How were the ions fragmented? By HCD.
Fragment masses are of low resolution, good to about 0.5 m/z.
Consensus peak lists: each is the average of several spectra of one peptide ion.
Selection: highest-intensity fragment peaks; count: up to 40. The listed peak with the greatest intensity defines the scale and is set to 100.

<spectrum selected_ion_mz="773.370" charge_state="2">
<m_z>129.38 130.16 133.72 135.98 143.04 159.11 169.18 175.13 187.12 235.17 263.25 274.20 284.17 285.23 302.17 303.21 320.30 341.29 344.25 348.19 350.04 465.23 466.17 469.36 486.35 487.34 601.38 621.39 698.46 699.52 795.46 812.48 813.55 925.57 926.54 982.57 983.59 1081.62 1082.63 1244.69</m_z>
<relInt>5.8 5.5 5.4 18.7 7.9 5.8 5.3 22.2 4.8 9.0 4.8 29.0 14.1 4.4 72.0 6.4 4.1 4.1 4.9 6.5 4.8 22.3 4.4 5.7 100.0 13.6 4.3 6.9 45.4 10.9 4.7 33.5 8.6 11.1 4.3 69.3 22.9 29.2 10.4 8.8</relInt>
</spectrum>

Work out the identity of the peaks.
175.13 -> y1, 486.35 -> y4, 601.38 -> y5, 698.46 -> y6, 350.04 -> y6 2+, 812.48 -> y7, 925.57 -> y8, 982.57 -> y9, 1081.62 -> y10, 1244.69 -> y11, 302.17 -> b2, 465.23 -> b3, 621.39 -> b5, 469.36 -> y4-NH3, 795.46 -> y7-NH3, 284.17 -> b2-H2O, 274.20 -> a2, 135.98 -> immonium Y, 159.11 -> immonium W, 466.17 -> b3 isotope, 487.34 -> y4 isotope, 699.52 -> y6 isotope, 813.55 -> y7 isotope, 926.54 -> y8 isotope, 983.59 -> y9 isotope, 1082.63 -> y10 isotope

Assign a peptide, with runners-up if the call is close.
DWYVGLNPDPVDR, very strong, 99%

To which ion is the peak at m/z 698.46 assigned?
The ion y6 gives the peak at m/z 698.46; it corresponds to the last 6 residues (PDPVDR), charge 1+.

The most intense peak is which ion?
Ion: y4. m/z: 486.35. Corresponds to the last 4 residues (PVDR), charge 1+.